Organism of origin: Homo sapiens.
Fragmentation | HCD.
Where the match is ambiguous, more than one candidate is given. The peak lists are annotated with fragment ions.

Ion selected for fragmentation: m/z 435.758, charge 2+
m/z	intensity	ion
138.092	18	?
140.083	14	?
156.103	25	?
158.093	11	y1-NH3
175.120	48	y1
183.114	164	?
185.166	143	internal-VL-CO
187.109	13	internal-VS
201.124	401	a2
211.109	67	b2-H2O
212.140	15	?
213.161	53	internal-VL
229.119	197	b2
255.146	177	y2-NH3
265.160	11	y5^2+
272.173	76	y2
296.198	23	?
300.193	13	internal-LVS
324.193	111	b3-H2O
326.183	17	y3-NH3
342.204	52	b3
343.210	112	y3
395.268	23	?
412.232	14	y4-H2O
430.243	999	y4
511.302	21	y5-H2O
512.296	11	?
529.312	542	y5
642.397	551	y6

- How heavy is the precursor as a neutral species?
  The expression (m/z − 1.00728) × 2 evaluates to 869.501 Da.

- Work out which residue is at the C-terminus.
  Arginine, written R.

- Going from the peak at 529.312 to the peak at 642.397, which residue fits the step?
  A residue mass of 113.084, that of leucine or isoleucine (L/I), matches the observed gap of 113.085.

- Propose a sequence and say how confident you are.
  EVLVSAPR
Conf.: 0.99

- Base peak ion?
  At m/z 430.243: y4, corresponding to the last 4 residues (SAPR), charge 1+.